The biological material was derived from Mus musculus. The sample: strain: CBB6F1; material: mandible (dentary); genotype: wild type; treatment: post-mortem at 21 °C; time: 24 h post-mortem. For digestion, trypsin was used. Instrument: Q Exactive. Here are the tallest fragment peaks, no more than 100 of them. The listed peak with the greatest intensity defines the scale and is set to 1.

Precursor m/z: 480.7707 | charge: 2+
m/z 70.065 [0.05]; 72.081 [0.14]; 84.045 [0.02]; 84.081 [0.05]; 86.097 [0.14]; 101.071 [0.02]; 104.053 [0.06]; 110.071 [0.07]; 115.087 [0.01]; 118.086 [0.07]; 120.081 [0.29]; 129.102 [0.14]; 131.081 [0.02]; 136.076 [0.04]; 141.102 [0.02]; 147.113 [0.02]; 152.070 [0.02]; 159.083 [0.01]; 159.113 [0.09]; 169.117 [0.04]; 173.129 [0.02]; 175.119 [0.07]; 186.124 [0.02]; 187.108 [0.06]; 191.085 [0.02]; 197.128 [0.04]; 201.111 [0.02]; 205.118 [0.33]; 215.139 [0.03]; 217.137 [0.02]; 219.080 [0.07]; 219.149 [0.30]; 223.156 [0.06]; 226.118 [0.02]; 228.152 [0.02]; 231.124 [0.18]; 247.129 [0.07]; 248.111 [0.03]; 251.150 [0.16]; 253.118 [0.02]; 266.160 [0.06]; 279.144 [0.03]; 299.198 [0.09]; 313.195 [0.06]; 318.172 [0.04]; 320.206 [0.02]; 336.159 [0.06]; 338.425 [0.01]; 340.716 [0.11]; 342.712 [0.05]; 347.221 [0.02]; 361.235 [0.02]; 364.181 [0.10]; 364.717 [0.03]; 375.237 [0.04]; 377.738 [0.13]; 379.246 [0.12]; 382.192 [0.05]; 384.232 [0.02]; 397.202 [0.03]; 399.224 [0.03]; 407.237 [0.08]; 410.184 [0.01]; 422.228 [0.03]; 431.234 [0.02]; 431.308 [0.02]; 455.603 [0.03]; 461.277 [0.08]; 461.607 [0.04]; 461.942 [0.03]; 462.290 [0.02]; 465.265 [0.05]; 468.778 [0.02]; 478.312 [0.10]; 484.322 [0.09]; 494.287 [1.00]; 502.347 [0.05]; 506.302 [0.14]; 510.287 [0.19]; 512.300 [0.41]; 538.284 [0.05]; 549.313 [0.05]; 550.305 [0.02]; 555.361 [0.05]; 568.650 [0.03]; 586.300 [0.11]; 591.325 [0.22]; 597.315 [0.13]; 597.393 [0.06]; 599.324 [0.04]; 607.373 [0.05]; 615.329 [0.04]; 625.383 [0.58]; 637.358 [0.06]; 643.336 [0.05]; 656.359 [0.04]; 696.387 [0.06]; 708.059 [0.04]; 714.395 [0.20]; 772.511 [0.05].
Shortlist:
1) FVKHIMSV - very strong, 99%
PTMs: none
Formula: C45H73N11O10S
Theoretical neutral mass: 959.5263 Da
Share of listed intensity explained: 61%
Cleavages seen: 7 of 7
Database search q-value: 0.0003
Source protein: Myosin light chain 1/3, skeletal muscle isoform (Myl1, P05977)
Organism: Mus musculus
Precursor neutral mass: 959.527 Da
Residues the ladder does not order: none
Ions assigned: 72.081: immonium V; 84.081: immonium K-NH3; 86.097: immonium L/I; 104.053: immonium M; 110.071: immonium H; 118.086: y1; 120.081: immonium F; 187.108: y2-H2O; 191.085: MS-CO internal; 205.118: y2; 219.080: MS internal; 219.149: a2; 223.156: HI-CO internal; 251.150: HI internal; 266.160: KH internal; 313.195: b5^2; 336.159: y3; 375.237: b3; 379.246: KHI internal; 382.192: HIM internal; 407.237: y7^2; 422.228: b7^2; 431.234: y4-H2O; 478.312: VKHI internal; 494.287: b4-H2O; 510.287: KHIM internal; 512.300: b4; 586.300: y5; 607.373: b5-H2O; 625.383: b5; 696.387: y6-H2O; 714.395: y6